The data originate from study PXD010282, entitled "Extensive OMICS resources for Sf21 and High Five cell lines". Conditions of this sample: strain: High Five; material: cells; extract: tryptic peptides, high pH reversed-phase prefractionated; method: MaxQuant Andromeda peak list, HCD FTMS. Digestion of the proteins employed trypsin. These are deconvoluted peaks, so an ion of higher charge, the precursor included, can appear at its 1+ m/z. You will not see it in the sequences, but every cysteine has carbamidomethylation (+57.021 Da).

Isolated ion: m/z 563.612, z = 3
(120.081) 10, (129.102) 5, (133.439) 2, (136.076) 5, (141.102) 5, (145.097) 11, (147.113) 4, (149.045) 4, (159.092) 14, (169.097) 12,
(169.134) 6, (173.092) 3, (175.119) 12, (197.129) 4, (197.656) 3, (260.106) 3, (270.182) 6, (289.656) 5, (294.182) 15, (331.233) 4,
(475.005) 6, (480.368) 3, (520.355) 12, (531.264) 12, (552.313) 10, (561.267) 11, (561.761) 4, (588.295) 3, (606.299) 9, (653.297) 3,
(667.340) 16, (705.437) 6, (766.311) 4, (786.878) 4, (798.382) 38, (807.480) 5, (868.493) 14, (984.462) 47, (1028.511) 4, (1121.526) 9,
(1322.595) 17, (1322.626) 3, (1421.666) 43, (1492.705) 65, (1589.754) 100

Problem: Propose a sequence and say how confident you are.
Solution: VPAVNSHWMDTYIR
Chance of being right: 0.99
Lower-ranked matches: none close

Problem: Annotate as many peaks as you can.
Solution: Y immonium 136.076 | internal-PA-CO 141.102 | W immonium 159.092 | internal-PA 169.097 | a(2) 169.134 | y(1) 175.119 | b(2) 197.129 | y(4) 552.313 | y(8)++ 561.267 | internal-PAVNSH 606.299 | y(5) 667.340 | y(6) 798.382 | y(7) 984.462 | y(8) 1121.526 | y(10) 1322.595 | y(11) 1421.666 | y(12) 1492.705 | y(13) 1589.754

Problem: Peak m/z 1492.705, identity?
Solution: m/z 1492.705 is identified as y(12), representing the last 12 residues (AVNSHWMDTYIR), charge 1+.

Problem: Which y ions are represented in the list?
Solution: y1, y4, y5, y6, y7, y8, y10, y11, y12 and y13.